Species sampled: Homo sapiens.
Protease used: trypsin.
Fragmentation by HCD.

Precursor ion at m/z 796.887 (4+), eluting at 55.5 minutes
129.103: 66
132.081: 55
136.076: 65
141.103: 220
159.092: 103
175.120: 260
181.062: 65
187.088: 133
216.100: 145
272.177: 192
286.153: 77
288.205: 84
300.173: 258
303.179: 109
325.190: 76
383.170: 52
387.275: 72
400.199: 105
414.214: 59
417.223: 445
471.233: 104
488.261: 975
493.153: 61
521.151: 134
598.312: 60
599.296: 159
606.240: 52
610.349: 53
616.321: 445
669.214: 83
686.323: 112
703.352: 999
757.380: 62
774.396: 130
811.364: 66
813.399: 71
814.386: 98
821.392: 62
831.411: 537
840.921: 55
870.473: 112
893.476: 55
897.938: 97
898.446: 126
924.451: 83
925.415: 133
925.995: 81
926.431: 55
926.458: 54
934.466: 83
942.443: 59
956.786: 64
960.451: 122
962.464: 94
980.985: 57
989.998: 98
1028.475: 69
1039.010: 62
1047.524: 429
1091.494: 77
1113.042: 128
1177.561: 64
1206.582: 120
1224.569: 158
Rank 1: LWNPRPESEDLTGRVVEDMEGASQANQR (prob. 0.99)
Modified residues: none; Formula: C132H210N42O48S; Cleavages seen: 16 of 27; Source protein: WD and tetratricopeptide repeats protein 1 (WDTC1, Q8N5D0); Organism: Homo sapiens
What each peak is: 159.09 -> imm. W | 175.12 -> y(1) | 216.10 -> SQ internal | 272.18 -> a(2) | 286.15 -> y(2)-NH3 | 300.17 -> b(2) | 303.18 -> y(2) | 400.20 -> y(3)-NH3 | 414.21 -> b(3) | 417.22 -> y(3) | 471.23 -> y(4)-NH3 | 488.26 -> y(4) | 599.30 -> y(5)-NH3 | 616.32 -> y(5) | 686.32 -> y(6)-NH3 | 703.35 -> y(6) | 774.40 -> y(7) | 813.40 -> y(8)-H2O | 814.39 -> y(8)-NH3 | 831.41 -> y(8) | 893.48 -> b(7) | 924.45 -> y(17)²⁺ | 942.44 -> y(9)-H2O | 960.45 -> y(9) | 962.46 -> y(26)³⁺ | 980.99 -> y(18)²⁺ | 990.00 -> b(17)²⁺ | 1039.01 -> b(18)-NH3²⁺ | 1047.52 -> b(18)²⁺ | 1091.49 -> y(10) | 1113.04 -> b(19)²⁺ | 1177.56 -> b(20)²⁺ | 1224.57 -> b(10)